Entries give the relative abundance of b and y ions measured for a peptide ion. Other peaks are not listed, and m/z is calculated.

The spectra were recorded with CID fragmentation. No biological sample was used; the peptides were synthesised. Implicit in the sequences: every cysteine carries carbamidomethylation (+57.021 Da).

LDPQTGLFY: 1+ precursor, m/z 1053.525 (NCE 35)
    454.230: 10 <b4>
    555.277: 40 <b5>
    600.303: 60 <y5>
    612.299: 80 <b6>
    725.383: 699 <b7>
    825.414: 909 <y7>
    872.451: 999 <b8>

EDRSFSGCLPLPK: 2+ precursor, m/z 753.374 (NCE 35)
    244.166: 307 <y2>
    245.077: 38 <b2>
    357.250: 26 <y3>
    361.659: 26 <b6++>
    390.170: 13 <b7++>
    392.723: 13 <y7++>
    401.178: 51 <b3>
    436.239: 26 <y8++>
    454.302: 243 <y4>
    470.185: 26 <b8++>
    509.773: 26 <y9++>
    526.727: 38 <b9++>
    553.289: 26 <y10++>
    567.386: 64 <y5>
    575.253: 51 <b10++>
    631.795: 525 <b11++>
    635.278: 64 <b5>
    680.322: 77 <b12++>
    688.853: 743 <y12++>
    722.310: 256 <b6>
    727.417: 77 <y6>
    779.332: 51 <b7>
    784.439: 38 <y7>
    871.471: 64 <y8>
    939.362: 77 <b8>
    1018.539: 77 <y9>
    1052.447: 512 <b9>
    1105.571: 90 <y10>
    1149.499: 26 <b10>
    1262.583: 999 <b11>
    1359.636: 13 <b12>
    1376.699: 26 <y12>

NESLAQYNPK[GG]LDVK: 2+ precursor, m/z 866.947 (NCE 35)
    244.093: 20 <b2>
    246.181: 30 <y2>
    331.125: 50 <b3>
    361.208: 150 <y3>
    444.209: 30 <b4>
    474.292: 120 <y4>
    515.246: 100 <b5>
    545.798: 10 <y8++>
    609.828: 20 <y9++>
    630.304: 20 <b10++>
    643.305: 130 <b6>
    645.346: 60 <y10++>
    686.846: 10 <b11++>
    701.888: 130 <y11++>
    716.430: 60 <y5>
    744.360: 30 <b12++>
    745.404: 280 <y12++>
    793.894: 30 <b13++>
    806.368: 270 <b7>
    809.925: 180 <y13++>
    813.483: 999 <y6>
    920.411: 220 <b8>
    927.526: 889 <y7>
    1017.464: 20 <b9>
    1090.589: 909 <y8>
    1218.648: 509 <y9>
    1259.601: 110 <b10>
    1289.685: 639 <y10>
    1372.686: 140 <b11>
    1402.769: 80 <y11>
    1487.713: 220 <b12>
    1489.801: 60 <y12>
    1586.781: 70 <b13>

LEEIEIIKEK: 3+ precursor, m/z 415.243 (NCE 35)
    243.134: 300 <b2>
    259.171: 20 <y4++>
    315.713: 60 <y5++>
    372.177: 40 <b3>
    380.234: 20 <y6++>
    404.250: 50 <y3>
    436.776: 130 <y7++>
    485.261: 20 <b4>
    501.298: 999 <y8++>
    517.334: 60 <y4>
    549.308: 20 <b9++>
    565.819: 440 <y9++>
    614.303: 30 <b5>
    630.419: 40 <y5>
    727.387: 20 <b6>
    759.461: 50 <y6>

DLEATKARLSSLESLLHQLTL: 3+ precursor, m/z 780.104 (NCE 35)
    233.150: 42 <y2>
    358.161: 42 <b3>
    429.198: 42 <b4>
    443.243: 21 <b8++>
    474.292: 21 <y4>
    530.246: 62 <b5>
    611.351: 104 <y5>
    627.359: 83 <y11++>
    643.359: 42 <b12++>
    658.341: 21 <b6>
    707.880: 83 <b13++>
    724.435: 208 <y6>
    727.417: 125 <y13++>
    729.378: 21 <b7>
    751.396: 62 <b14++>
    805.467: 21 <y14++>
    807.938: 62 <b15++>
    837.519: 21 <y7>
    840.986: 83 <y15++>
    864.481: 104 <b16++>
    885.479: 42 <b8>
    905.033: 104 <y16++>
    924.551: 146 <y8>
    933.010: 687 <b17++>
    955.557: 83 <y17++>
    991.076: 146 <y18++>
    997.039: 396 <b18++>
    998.563: 166 <b9>
    1053.594: 999 <y9>
    1055.597: 229 <y19++>
    1085.595: 21 <b10>
    1104.105: 291 <b20++>
    1172.627: 21 <b11>

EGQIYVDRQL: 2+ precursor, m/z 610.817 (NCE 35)
    260.160: 61 <y2>
    315.130: 184 <b3>
    315.682: 41 <y5++>
    416.262: 184 <y3>
    428.214: 143 <b4>
    481.241: 82 <b8++>
    517.785: 122 <y8++>
    531.289: 652 <y4>
    545.270: 469 <b9++>
    546.296: 122 <y9++>
    591.277: 245 <b5>
    630.357: 877 <y5>
    690.346: 224 <b6>
    793.420: 999 <y6>
    805.373: 82 <b7>
    906.504: 245 <y7>
    961.474: 143 <b8>

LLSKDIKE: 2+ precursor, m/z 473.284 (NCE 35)
    148.060: 70 <y1>
    227.175: 230 <b2>
    276.155: 90 <y2>
    314.207: 30 <b3>
    360.200: 190 <y6++>
    389.239: 759 <y3>
    399.758: 120 <b7++>
    416.742: 210 <y7++>
    442.302: 80 <b4>
    504.266: 70 <y4>
    557.329: 909 <b5>
    632.361: 70 <y5>
    670.413: 200 <b6>
    719.393: 999 <y6>
    798.508: 170 <b7>
    832.477: 60 <y7>

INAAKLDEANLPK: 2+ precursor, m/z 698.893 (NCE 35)
    228.134: 135 <b2>
    244.166: 326 <y2>
    299.171: 225 <b3>
    336.190: 11 <y6++>
    357.250: 90 <y3>
    370.208: 123 <b4>
    428.232: 34 <b8++>
    450.245: 22 <y8++>
    463.751: 34 <b9++>
    471.293: 79 <y4>
    498.303: 90 <b5>
    514.293: 168 <y9++>
    520.772: 56 <b10++>
    542.330: 213 <y5>
    549.811: 191 <y10++>
    577.314: 146 <b11++>
    585.330: 471 <y11++>
    611.388: 292 <b6>
    625.841: 123 <b12++>
    642.351: 415 <y12++>
    671.372: 584 <y6>
    726.414: 213 <b7>
    786.399: 584 <y7>
    855.457: 168 <b8>
    899.483: 999 <y8>
    926.494: 123 <b9>
    1027.578: 460 <y9>
    1040.537: 135 <b10>
    1098.615: 213 <y10>
    1153.621: 696 <b11>
    1169.652: 135 <y11>
    1250.674: 56 <b12>

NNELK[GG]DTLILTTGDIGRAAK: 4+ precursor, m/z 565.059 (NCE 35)
    229.093: 50 <b2>
    244.145: 10 <y7+++>
    263.152: 10 <y8+++>
    308.200: 30 <y6++>
    330.517: 10 <y10+++>
    357.182: 40 <b5++>
    358.136: 70 <b3>
    365.714: 10 <y7++>
    368.212: 20 <y11+++>
    394.225: 120 <y8++>
    405.907: 80 <y12+++>
    414.696: 20 <b6++>
    443.601: 60 <y13+++>
    444.749: 110 <y9++>
    445.288: 60 <y4>
    465.220: 60 <b7++>
    471.220: 110 <b4>
    477.284: 50 <y14+++>
    495.272: 440 <y10++>
    502.310: 40 <y5>
    521.762: 320 <b8++>
    551.814: 739 <y11++>
    578.304: 80 <b9++>
    596.339: 100 <y16+++>
    608.356: 999 <y12++>
    615.394: 30 <y6>
    634.034: 60 <y17+++>
    634.846: 140 <b10++>
    657.016: 30 <b17+++>
    664.898: 190 <y13++>
    677.048: 130 <y18+++>
    680.695: 30 <b18+++>
    685.370: 80 <b11++>
    704.375: 30 <b19+++>
    713.358: 30 <b5>
    715.422: 110 <y14++>
    730.421: 20 <y7>
    735.894: 30 <b12++>
    764.404: 30 <b13++>
    772.936: 50 <y15++>
    787.442: 10 <y8>
    828.385: 20 <b6>
    894.005: 10 <y16++>
    929.432: 30 <b7>
    1042.516: 40 <b8>
    1155.600: 10 <b9>

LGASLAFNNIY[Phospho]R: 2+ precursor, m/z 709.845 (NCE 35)
    242.150: 20 <b3>
    329.182: 60 <b4>
    418.149: 230 <y2>
    442.266: 110 <b5>
    489.216: 20 <y7++>
    513.303: 110 <b6>
    531.233: 130 <y3>
    545.758: 30 <y8++>
    589.274: 140 <y9++>
    624.792: 70 <y10++>
    645.276: 240 <y4>
    653.303: 60 <y11++>
    660.372: 140 <b7>
    759.319: 519 <y5>
    774.414: 30 <b8>
    888.457: 40 <b9>
    906.387: 979 <y6>
    977.424: 999 <y7>
    1001.541: 80 <b10>
    1090.508: 170 <y8>
    1177.540: 80 <y9>
    1244.571: 30 <b11>